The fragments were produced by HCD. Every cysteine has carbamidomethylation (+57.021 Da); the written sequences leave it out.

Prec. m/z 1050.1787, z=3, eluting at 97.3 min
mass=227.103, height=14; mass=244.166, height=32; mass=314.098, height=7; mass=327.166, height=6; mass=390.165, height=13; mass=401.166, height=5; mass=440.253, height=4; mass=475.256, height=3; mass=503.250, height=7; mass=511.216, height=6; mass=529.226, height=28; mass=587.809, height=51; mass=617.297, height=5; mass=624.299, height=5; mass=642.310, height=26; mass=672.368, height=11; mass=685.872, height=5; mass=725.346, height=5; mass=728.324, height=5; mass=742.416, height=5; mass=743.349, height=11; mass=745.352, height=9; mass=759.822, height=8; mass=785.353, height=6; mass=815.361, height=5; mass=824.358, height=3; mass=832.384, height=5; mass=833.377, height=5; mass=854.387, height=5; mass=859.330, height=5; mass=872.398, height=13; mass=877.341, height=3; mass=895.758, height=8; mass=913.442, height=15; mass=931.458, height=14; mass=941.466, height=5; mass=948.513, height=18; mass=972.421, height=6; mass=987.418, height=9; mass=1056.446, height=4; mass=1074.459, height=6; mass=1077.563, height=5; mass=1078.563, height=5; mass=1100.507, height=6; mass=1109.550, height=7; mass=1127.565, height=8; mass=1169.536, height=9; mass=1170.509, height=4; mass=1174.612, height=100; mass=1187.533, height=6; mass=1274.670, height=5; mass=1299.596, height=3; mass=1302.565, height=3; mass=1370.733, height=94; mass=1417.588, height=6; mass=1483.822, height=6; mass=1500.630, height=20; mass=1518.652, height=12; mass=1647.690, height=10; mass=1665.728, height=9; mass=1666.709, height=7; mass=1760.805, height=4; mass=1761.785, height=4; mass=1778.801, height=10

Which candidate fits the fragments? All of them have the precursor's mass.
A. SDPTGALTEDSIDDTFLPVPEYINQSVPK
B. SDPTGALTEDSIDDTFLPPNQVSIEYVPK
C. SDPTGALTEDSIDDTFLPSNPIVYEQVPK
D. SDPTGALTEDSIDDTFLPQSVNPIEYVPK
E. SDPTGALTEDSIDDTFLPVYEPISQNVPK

(A)

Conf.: very strong
Peak identities: 227.103: internal-PE, 244.166: y2, 327.166: internal-PTGA, 390.165: internal-PEY, 401.166: b4, 440.253: internal-PTGAL, 503.250: internal-PEYI, 511.216: b6-H2O, 529.226: b6, 587.809: y10^2, 617.297: internal-PEYIN, 624.299: b7-H2O, 642.310: b7, 672.368: y6, 685.872: y12^2, 725.346: b8-H2O, 742.416: y13^2, 743.349: b8, 745.352: internal-PEYINQ, 854.387: b9-H2O, 872.398: b9, 948.513: y8, 987.418: b10, 1056.446: b11-H2O, 1074.459: b11, 1077.563: y9, 1078.563: y9 13C, 1169.536: b12-H2O, 1174.612: y10, 1187.533: b12, 1302.565: b13, 1370.733: y12, 1417.588: b14, 1483.822: y13, 1500.630: b15-H2O, 1518.652: b15, 1647.690: b16-H2O, 1665.728: b16, 1760.805: b17-H2O, 1778.801: b17